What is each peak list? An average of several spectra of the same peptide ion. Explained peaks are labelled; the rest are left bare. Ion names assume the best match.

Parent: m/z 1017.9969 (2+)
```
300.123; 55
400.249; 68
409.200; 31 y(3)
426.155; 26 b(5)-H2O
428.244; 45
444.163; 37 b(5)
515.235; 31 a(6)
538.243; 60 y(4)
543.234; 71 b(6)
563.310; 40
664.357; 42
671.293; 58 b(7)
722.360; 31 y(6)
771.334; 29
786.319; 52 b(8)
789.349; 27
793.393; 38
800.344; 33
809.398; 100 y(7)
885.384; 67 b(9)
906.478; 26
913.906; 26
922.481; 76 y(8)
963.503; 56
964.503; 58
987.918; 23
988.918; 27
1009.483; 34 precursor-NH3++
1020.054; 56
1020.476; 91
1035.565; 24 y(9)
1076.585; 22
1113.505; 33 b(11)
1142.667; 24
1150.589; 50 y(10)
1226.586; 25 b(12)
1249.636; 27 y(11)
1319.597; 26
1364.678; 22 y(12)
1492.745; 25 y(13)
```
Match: AAGEDVQDVDIISAIEFDK
How sure: confident, 99%
Modifications: none
Formula: C88H139N21O34
Monoisotopic mass: 2033.9793 Da
Explained intensity: 52%
Order not shown by the fragments: A1-D5, A14-I15, F17-K19

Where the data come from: The biological source of the sample is Zea mays. Fragment ions were generated by CID.